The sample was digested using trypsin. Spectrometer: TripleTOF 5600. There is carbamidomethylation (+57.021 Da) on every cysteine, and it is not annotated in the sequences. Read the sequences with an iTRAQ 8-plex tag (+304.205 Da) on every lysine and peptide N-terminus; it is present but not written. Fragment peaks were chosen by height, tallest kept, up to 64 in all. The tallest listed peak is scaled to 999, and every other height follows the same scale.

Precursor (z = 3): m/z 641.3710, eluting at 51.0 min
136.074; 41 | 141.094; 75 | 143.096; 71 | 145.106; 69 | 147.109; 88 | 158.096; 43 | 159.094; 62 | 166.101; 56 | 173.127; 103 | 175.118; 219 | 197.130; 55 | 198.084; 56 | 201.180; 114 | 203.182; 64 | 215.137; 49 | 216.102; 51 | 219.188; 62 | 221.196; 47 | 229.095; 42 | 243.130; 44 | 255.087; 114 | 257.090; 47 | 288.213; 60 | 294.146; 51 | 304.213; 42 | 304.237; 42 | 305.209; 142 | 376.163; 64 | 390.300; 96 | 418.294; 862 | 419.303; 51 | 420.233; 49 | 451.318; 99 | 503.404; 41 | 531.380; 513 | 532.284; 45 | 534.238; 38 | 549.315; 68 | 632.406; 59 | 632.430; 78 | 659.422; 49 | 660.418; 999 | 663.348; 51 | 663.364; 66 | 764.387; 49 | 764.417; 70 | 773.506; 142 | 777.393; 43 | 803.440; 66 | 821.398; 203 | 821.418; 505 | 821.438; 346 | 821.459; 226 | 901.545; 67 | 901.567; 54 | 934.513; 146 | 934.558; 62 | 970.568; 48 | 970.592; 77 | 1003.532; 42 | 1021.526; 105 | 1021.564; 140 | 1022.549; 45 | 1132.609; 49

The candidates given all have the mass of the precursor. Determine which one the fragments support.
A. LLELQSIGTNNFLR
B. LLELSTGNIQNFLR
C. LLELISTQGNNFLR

LLELQSIGTNNFLR (A). Matched b and y ions stand at 12 for A, 6 for B and 7 for C.

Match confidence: 0.99
Assigned peaks:
ion	m/z
y1	175.12
y4	549.32
y5	663.36
y6	764.42
y7	821.42
y8	934.51
y9	1021.53
b1	418.29
b2	531.38
b3	660.42
b4	773.51
b5	901.57
y4-NH3	532.28
y9-H2O	1003.53
b6-H2O	970.59
a1	390.30
a3	632.43
internal-NN	229.10
internal-NNF	376.16